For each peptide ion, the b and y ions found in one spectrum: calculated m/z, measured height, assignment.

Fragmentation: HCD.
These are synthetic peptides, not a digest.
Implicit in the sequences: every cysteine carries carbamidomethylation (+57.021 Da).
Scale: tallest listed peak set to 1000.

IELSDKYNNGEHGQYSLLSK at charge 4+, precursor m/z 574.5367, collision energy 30
BEGIN PEAKS
peak 147.113 / 107 [y1]
peak 234.145 / 117 [y2]
peak 243.134 / 394 [b2]
peak 347.229 / 30 [y3]
peak 516.777 / 86 [y9++]
peak 579.957 / 65 [y15+++]
peak 609.809 / 27 [y11++]
peak 618.299 / 97 [y16+++]
peak 647.310 / 344 [y17+++]
peak 666.831 / 43 [y12++]
peak 685.004 / 1000 [y18+++]
peak 710.408 / 33 [y6]
peak 723.852 / 64 [y13++]
peak 728.019 / 315 [y19+++]
peak 805.384 / 115 [y14++]
peak 869.431 / 24 [y15++]
peak 895.488 / 60 [y8]
peak 926.945 / 62 [y16++]
peak 970.461 / 58 [y17++]
END PEAKS

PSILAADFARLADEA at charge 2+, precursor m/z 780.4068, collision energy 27
BEGIN PEAKS
peak 185.092 / 401 [b2]
peak 298.176 / 761 [b3]
peak 405.162 / 186 [y4]
peak 411.260 / 368 [b4]
peak 482.297 / 168 [b5]
peak 735.883 / 429 [b14++]
peak 745.384 / 242 [y7]
peak 1078.516 / 648 [y10]
peak 1149.553 / 1000 [y11]
peak 1155.652 / 282 [b11]
peak 1262.638 / 605 [y12]
peak 1375.722 / 243 [y13]
END PEAKS

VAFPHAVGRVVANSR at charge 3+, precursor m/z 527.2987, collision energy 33
BEGIN PEAKS
peak 171.113 / 135 [b2]
peak 175.119 / 85 [y1]
peak 262.151 / 11 [y2]
peak 318.181 / 19 [b3]
peak 415.234 / 11 [b4]
peak 429.749 / 21 [y8++]
peak 447.231 / 8 [y4]
peak 479.283 / 80 [y9++]
peak 514.802 / 235 [y10++]
peak 546.299 / 15 [y5]
peak 583.331 / 242 [y11++]
peak 631.857 / 1000 [y12++]
peak 645.368 / 15 [y6]
peak 705.392 / 276 [y13++]
peak 740.910 / 194 [y14++]
END PEAKS

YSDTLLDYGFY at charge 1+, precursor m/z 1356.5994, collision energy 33
BEGIN PEAKS
peak 182.081 / 120 [y1]
peak 251.103 / 694 [b2]
peak 329.150 / 300 [y2]
peak 366.130 / 677 [b3]
peak 386.171 / 62 [y3]
peak 467.177 / 1000 [b4]
peak 549.234 / 91 [y4]
peak 580.261 / 647 [b5]
peak 693.345 / 193 [b6]
peak 808.372 / 193 [b7]
peak 971.436 / 23 [b8]
peak 1028.457 / 36 [b9]
END PEAKS

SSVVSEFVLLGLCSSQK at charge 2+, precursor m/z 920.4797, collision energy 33
BEGIN PEAKS
peak 147.113 / 235 [y1]
peak 175.071 / 95 [b2]
peak 274.140 / 349 [b3]
peak 362.203 / 182 [y3]
peak 373.208 / 121 [b4]
peak 449.235 / 231 [y4]
peak 609.266 / 303 [y5]
peak 722.350 / 143 [y6]
peak 779.372 / 1000 [y7]
peak 835.420 / 156 [b8]
peak 892.456 / 481 [y8]
peak 1005.540 / 605 [y9]
peak 1104.608 / 316 [y10]
peak 1251.677 / 120 [y11]
peak 1467.751 / 152 [y13]
END PEAKS

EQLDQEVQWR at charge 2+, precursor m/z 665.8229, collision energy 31
BEGIN PEAKS
peak 175.119 / 218 [y1]
peak 258.108 / 517 [b2]
peak 361.198 / 385 [y2]
peak 371.193 / 40 [b3]
peak 486.219 / 51 [b4]
peak 489.257 / 578 [y3]
peak 588.325 / 551 [y4]
peak 717.368 / 563 [y5]
peak 743.321 / 10 [b6]
peak 845.426 / 608 [y6]
peak 960.453 / 1000 [y7]
peak 970.448 / 25 [b8]
peak 1073.537 / 875 [y8]
END PEAKS

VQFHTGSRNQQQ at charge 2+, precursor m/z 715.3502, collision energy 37
BEGIN PEAKS
peak 147.076 / 62 [y1]
peak 228.134 / 629 [b2]
peak 528.253 / 86 [y9++]
peak 601.787 / 48 [y10++]
peak 817.391 / 572 [y7]
peak 918.439 / 1000 [y8]
peak 1055.498 / 422 [y9]
peak 1202.566 / 365 [y10]
END PEAKS

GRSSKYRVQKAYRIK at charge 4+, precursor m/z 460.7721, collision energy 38
BEGIN PEAKS
peak 147.113 / 234 [y1]
peak 214.130 / 158 [b2]
peak 258.648 / 22 [b5++]
peak 260.197 / 85 [y2]
peak 279.156 / 46 [b7+++]
peak 290.184 / 60 [y4++]
peak 301.162 / 121 [b3]
peak 312.179 / 18 [b8+++]
peak 325.703 / 182 [y5++]
peak 340.180 / 45 [b6++]
peak 354.865 / 27 [b9+++]
peak 388.194 / 284 [b4]
peak 389.750 / 14 [y6++]
peak 397.563 / 171 [b10+++]
peak 416.298 / 193 [y3]
peak 418.230 / 462 [b7++]
peak 421.242 / 431 [b11+++]
peak 467.764 / 202 [b8++]
peak 516.289 / 264 [b5]
peak 527.630 / 224 [b13+++]
peak 531.794 / 642 [b9++]
peak 542.986 / 38 [y13+++]
peak 565.325 / 50 [b14+++]
peak 579.361 / 1000 [y4]
peak 581.364 / 94 [y9++]
peak 595.841 / 479 [b10++]
peak 631.360 / 40 [b11++]
peak 650.398 / 833 [y5]
peak 662.896 / 253 [y10++]
peak 679.352 / 29 [b6]
peak 712.891 / 30 [b12++]
peak 770.460 / 15 [y12++]
peak 778.493 / 85 [y6]
peak 906.552 / 16 [y7]
END PEAKS